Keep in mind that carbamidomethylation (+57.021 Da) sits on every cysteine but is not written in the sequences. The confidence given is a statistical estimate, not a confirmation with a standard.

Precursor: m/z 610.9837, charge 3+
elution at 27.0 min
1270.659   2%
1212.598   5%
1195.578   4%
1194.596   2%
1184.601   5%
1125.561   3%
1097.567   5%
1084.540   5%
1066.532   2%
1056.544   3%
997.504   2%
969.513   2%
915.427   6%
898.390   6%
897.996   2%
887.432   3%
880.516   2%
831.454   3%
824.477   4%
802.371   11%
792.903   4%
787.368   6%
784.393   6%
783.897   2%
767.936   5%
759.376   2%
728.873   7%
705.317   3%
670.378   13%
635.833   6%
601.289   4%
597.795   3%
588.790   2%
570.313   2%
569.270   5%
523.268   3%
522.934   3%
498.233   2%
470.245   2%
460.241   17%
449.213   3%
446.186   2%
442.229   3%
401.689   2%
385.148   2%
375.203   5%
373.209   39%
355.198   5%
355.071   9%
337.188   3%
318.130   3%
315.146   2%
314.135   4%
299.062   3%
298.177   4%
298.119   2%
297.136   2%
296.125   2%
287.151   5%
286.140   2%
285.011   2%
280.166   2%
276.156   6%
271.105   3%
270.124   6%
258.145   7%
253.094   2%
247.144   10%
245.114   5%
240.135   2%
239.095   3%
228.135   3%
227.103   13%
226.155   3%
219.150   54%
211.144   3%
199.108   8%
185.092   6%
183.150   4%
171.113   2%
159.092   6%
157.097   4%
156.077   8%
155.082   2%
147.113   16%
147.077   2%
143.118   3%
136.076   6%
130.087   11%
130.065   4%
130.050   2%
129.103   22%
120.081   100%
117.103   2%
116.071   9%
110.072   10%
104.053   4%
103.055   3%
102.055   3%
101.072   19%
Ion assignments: [(101.072, "imm Q"), (102.055, "imm E"), (104.053, "imm M"), (120.081, "imm F"), (129.103, "y1-H2O"), (130.087, "y1-NH3"), (147.113, "y1"), (157.097, "internal SP-CO"), (159.092, "imm W"), (183.150, "internal PL-CO"), (185.092, "internal SP"), (199.108, "internal PE-CO"), (211.144, "internal PL"), (219.150, "a2"), (227.103, "internal PE"), (228.135, "internal VQ"), (247.144, "b2"), (258.145, "y2-H2O"), (276.156, "y2"), (280.166, "internal PLS-H2O"), (287.151, "internal QW-CO"), (296.125, "internal SPE-H2O"), (298.177, "internal PLS"), (314.135, "internal SPE"), (315.146, "internal QW"), (318.130, "internal WM"), (355.198, "y3-H2O"), (373.209, "y3"), (375.203, "b3"), (442.229, "y4-H2O"), (446.186, "internal QWM"), (460.241, "y4"), (470.245, "internal QRGQ"), (570.313, "y10 2+"), (635.833, "y11 2+"), (670.378, "y6"), (728.873, "y12 2+"), (783.897, "y13-H2O 2+"), (784.393, "y13-NH3 2+"), (792.903, "y13 2+"), (802.371, "b6-H2O"), (1270.659, "y11")]
Matches:
* FVQWMQRGQPLSPEK - 0.99
PTMs: none
Elemental formula: C83H127N23O22S
Protein match: Immunoglobulin heavy constant mu (IGHM, P01871)
Position in protein: 362-376
Organism: Homo sapiens
Order taken from the database: F1-V2, Q6-Q9, P10-L11

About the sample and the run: The sample was prepared from Homo sapiens. Conditions of this sample: strain: EBV-transformed B-lymphoblastoid cell line; material: cells; medium: RPMI with 10% fetal calf serum; extract: HLA-DQ bound peptides, anti-DQ affinity purification and acid elution; method: nano-LC C18, Q Exactive data-dependent acquisition, positive mode. The spectra were recorded with HCD fragmentation.